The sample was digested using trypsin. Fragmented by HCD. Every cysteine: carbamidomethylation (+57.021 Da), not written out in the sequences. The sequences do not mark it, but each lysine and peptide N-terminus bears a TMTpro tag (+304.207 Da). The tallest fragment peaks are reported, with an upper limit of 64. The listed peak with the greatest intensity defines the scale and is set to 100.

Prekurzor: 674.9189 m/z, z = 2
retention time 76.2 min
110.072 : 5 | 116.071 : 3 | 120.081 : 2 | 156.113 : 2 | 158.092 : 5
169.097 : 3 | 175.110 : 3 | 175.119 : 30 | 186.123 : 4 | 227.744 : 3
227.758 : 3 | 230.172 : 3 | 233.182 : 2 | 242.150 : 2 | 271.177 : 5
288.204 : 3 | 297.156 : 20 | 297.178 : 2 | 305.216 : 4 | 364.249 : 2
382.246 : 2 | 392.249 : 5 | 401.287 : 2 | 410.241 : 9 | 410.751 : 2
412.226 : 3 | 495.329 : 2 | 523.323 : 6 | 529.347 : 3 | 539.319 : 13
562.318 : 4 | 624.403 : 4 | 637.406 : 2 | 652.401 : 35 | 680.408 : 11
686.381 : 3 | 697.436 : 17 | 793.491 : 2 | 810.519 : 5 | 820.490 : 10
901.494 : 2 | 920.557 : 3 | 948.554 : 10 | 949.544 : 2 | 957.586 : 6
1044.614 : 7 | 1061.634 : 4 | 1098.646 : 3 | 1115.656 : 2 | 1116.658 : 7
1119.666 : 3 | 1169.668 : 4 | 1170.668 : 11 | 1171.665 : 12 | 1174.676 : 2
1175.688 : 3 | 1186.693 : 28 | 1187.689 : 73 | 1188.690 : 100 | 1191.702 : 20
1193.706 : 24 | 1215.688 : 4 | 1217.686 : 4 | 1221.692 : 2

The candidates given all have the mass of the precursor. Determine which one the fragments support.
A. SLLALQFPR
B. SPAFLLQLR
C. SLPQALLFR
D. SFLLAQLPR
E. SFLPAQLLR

Answer: E
Matches (b and y ions) = 3 for A, 7 for B, 3 for C, 7 for D and 13 for E.

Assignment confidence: almost certain, 99%
Ion assignments: imm F 120.081; y1-NH3 158.092; y1 175.119; y2-NH3 271.177; y2 288.204; PAQ internal 297.156; cleaved tag 305.216; a1 364.249; b1 392.249; y3 401.287; LPAQ internal 410.241; PAQLL internal 523.323; y4 529.347; b2 539.319; a3 624.403; b3 652.401; y6-NH3 680.408; y6 697.436; y7-NH3 793.491; y7 810.519; b5 820.490; a6 920.557; b6 948.554; y8 957.586; b7-NH3 1044.614; b7 1061.634